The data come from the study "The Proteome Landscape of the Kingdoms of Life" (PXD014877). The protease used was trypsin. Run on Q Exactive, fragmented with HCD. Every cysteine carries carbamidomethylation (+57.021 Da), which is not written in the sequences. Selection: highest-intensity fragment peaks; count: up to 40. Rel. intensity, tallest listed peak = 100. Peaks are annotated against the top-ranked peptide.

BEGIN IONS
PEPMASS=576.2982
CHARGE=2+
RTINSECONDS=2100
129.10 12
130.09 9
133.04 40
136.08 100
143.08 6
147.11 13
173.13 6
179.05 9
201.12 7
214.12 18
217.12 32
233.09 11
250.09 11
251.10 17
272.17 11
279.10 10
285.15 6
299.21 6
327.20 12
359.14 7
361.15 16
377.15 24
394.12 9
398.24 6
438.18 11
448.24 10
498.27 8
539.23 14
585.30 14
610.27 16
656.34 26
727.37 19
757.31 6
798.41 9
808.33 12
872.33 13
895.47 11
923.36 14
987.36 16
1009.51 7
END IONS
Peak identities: 143.08: b2; 214.12: int AAA; 272.17: y2; 448.24: y9++; 498.27: y4; 585.30: y5; 656.34: y6; 727.37: y7; 798.41: y8; 895.47: y9; 1009.51: y11
Potential peptides: {"AAGGPAAASPEPR": "good"}
Modifications: none | Calculated monoisotopic mass: 1150.5731 Da | Precursor mass error: +7.6 ppm | Bond coverage: 8 of 12 | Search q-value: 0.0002 | From protein: Zinc finger protein 276 (ZNF276, F1NLX3) | Protein positions: 12-24 | Species: Gallus gallus | Precursor neutral mass: 1150.582 Da | Residues whose order the peaks leave open: P10-E11, P12-R13